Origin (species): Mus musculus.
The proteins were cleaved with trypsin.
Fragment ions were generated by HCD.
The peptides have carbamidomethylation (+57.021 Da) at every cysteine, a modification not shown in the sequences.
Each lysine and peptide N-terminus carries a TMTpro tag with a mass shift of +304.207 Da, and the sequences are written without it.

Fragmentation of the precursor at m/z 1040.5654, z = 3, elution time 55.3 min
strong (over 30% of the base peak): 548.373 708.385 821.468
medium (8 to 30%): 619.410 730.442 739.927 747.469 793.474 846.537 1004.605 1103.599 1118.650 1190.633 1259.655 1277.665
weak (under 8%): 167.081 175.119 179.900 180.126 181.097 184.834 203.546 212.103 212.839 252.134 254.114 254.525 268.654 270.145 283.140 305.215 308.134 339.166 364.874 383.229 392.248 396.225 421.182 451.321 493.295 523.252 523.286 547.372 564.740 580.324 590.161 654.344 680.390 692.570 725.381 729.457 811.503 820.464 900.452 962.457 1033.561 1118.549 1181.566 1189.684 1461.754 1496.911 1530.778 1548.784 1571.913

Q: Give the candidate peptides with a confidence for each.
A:
1. STSQIPNASSPSSPTALANGTVQAPK | 99%

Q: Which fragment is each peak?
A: internal PN = 212.103, internal PTA-18 = 252.134, internal PTA = 270.145, internal PNA = 283.140, cleaved tag = 305.215, internal PTAL = 383.229, b1 = 392.248, internal IPNA = 396.225, y1 = 451.321, b2 = 493.295, y2 = 548.373, b3 = 580.324, y3 = 619.410, a4 = 680.390, b4 = 708.385, y4-18 = 729.457, y4-17 = 730.442, y4 = 747.469, a5 = 793.474, b5 = 821.468, y5 = 846.537, y7 = 1004.605, b8 = 1103.599, y8 = 1118.650, y9 = 1189.684, b9 = 1190.633, b10-18 = 1259.655, b10 = 1277.665, b12 = 1461.754, b13-18 = 1530.778, b13 = 1548.784, y13 = 1571.913

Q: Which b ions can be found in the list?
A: b1, b2, b3, b4, b5, b8, b9, b10, b12 and b13.

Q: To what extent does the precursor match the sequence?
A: -0.4 ppm, based on a calculated m/z of 1040.5658.

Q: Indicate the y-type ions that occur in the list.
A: y1, y2, y3, y4, y5, y7, y8, y9 and y13.